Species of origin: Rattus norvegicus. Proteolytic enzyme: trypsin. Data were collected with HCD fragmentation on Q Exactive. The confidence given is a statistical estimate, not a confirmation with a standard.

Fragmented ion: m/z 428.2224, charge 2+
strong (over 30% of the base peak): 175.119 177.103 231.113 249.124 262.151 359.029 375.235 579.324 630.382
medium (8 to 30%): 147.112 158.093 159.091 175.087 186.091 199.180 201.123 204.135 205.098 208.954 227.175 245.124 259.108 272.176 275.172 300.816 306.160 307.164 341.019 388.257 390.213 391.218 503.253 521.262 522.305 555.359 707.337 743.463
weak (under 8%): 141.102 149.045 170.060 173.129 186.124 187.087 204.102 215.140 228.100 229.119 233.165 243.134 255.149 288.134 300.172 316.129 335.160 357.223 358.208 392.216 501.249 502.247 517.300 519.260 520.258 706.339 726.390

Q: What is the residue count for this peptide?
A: Peptide length = 7 residues.

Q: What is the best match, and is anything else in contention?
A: EFGFLSR, probability 99%

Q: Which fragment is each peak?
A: 579.324 is y5+; 375.235 is y3+; 262.151 is y2+; 249.124 is a2+; 175.119 is y1+; 259.108 is b2-H2O+; 522.305 is y4+; 245.124 is y2-NH3+; 158.093 is y1-NH3+; 357.223 is y3-H2O+; 316.129 is b3-H2O+; 726.390 is y6+; 358.208 is y3-NH3+

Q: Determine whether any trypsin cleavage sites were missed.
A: None.